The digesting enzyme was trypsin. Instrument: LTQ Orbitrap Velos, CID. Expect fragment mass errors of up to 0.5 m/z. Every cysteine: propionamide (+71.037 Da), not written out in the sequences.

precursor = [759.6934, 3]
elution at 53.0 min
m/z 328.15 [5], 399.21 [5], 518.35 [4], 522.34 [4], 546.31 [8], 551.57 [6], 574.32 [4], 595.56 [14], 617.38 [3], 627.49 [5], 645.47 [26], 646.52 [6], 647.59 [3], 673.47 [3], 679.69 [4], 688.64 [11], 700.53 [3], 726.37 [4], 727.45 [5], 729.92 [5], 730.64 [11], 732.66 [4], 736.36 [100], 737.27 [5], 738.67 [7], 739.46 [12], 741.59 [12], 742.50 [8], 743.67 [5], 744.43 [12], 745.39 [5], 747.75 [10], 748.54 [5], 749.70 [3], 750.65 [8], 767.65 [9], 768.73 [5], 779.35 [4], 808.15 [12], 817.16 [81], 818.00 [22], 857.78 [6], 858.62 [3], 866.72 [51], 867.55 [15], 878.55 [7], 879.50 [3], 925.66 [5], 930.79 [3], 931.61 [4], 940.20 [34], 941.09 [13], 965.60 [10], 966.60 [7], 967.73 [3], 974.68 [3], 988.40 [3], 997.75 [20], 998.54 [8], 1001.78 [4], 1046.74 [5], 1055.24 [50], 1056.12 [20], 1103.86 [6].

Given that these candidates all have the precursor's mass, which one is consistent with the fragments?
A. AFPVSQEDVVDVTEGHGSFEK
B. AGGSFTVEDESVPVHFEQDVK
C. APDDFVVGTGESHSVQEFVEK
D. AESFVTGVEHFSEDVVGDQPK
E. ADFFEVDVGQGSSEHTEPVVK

C fits best. Matched b and y ions by option: 3 for A, 5 for B, 22 for C, 9 for D and 3 for E.

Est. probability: 0.99
Assignments: y4 (522.34); y6 (779.35); y8 (965.60); y10(2+) (595.56); y12(2+) (688.64); y14(2+) (767.65); y15(2+) (817.16); y16(2+) (866.72); y17(2+) (940.20); y18(2+) (997.75); y19(2+) (1055.24); y20(3+) (736.36); b4 (399.21); b5 (546.31); b6 (645.47); b7 (744.43); b14(2+) (700.53); b19(2+) (1001.78); y15-H2O(2+) (808.15); b6 isotope (646.52); b7 isotope (745.39); y8 isotope (966.60)